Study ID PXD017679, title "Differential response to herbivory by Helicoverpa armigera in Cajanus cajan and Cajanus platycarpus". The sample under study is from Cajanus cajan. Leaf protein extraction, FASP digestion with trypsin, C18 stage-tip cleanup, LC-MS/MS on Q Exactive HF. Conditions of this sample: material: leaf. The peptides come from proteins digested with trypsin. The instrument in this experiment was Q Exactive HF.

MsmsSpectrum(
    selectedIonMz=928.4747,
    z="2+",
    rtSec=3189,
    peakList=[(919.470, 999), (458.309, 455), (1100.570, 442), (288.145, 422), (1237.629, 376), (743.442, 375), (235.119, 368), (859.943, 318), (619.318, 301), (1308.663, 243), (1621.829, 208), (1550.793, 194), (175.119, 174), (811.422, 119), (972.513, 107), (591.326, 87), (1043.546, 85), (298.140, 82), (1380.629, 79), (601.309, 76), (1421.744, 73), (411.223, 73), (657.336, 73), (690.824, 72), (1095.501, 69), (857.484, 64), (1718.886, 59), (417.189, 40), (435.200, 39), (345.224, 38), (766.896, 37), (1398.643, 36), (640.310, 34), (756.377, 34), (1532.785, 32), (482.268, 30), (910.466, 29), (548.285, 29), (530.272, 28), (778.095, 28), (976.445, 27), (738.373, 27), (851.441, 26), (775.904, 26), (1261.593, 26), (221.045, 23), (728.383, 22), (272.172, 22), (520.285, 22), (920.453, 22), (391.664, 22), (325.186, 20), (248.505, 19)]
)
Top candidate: HPAELAHGANN(+0.98)GLDIAVR, 85%; or HPAELAHGAN(+0.98)NGLDIAVR, 10%
Too few site-determining ions to place the modification firmly.
PTMs: deamidation on N11
Molecular formula: C79H126N26O26
Calculated mass: 1854.9337 Da
Share of listed intensity explained: 93%
Cleavages seen: 13 of 17
From protein: L-ascorbate peroxidase (APX, C4PBJ4)
Location: 20-37
Organism: Cajanus cajan
Neutral mass: 1854.935 Da
Residues the ladder does not order: N10-N11, G12-D14, A16-V17
Fragment ions (best match):
p-H2O²⁺: 919.470
y4: 458.309
y11: 1100.570
b3-H2O: 288.145
y12: 1237.629
y7: 743.442
b2: 235.119
y17²⁺: 859.943
b6: 619.318
y13: 1308.663
y16: 1621.829
y15: 1550.793
y1: 175.119
y16²⁺: 811.422
y9: 972.513
a6: 591.326
y10: 1043.546
internal PAE: 298.140
b14-H2O: 1380.629
b6-H2O: 601.309
y14: 1421.744
internal PAEL: 411.223
b14-H2O²⁺: 690.824
b11-H2O: 1095.501
y17: 1718.886
b4-H2O: 417.189
b4: 435.200
y3: 345.224
y15-H2O²⁺: 766.896
b14: 1398.643
b7: 756.377
y15-H2O: 1532.785
b5: 548.285
b5-H2O: 530.272
b7-H2O: 738.373
y17-NH3²⁺: 851.441
y15²⁺: 775.904
a7: 728.383
a5: 520.285